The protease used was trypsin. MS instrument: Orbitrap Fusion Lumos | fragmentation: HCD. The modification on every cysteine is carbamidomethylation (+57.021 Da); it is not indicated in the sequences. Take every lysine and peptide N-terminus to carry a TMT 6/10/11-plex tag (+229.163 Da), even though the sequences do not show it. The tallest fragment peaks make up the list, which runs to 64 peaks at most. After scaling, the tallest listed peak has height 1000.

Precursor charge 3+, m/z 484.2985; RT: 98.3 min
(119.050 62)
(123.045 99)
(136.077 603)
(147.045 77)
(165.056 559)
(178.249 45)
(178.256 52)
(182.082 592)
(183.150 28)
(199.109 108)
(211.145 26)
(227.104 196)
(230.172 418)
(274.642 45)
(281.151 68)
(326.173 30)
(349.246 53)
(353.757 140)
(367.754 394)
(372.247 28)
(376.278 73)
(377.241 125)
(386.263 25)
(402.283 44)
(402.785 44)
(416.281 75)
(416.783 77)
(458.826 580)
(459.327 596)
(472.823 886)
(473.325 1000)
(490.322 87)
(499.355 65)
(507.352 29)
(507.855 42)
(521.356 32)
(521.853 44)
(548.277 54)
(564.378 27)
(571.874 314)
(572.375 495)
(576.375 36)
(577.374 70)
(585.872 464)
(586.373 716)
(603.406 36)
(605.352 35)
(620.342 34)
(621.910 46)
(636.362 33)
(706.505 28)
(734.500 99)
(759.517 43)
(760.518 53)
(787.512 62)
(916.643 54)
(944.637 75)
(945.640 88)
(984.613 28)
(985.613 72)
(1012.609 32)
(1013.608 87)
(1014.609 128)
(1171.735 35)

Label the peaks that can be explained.
182.08 y1 +Y, 281.15 y2 +V, 377.24 b1 +F, 734.50 b2 +K, 367.75 b2(2+), 416.28 b3(2+) +P, 944.64 b4 +L, 472.82 b4(2+), 521.36 b5(2+) +P, 585.87 b6(2+) +E, 349.25 a1, 706.51 a2, 916.64 a4, 326.17 int PEV, 136.08 imm(Y), 230.17 cleaved tag, 416.78 b3(2+) iso1, 473.33 b4(2+) iso1, 945.64 b4 iso1

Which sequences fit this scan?
FKPLPEVY (firm, 99%)

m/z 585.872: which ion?
Ion: b6(2+). m/z: 585.872. Corresponds to the first 6 residues (FKPLPE), charge 2+.

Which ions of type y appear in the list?
y1 and y2.

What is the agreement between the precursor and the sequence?
Expected m/z 484.2952; deviation +6.8 ppm.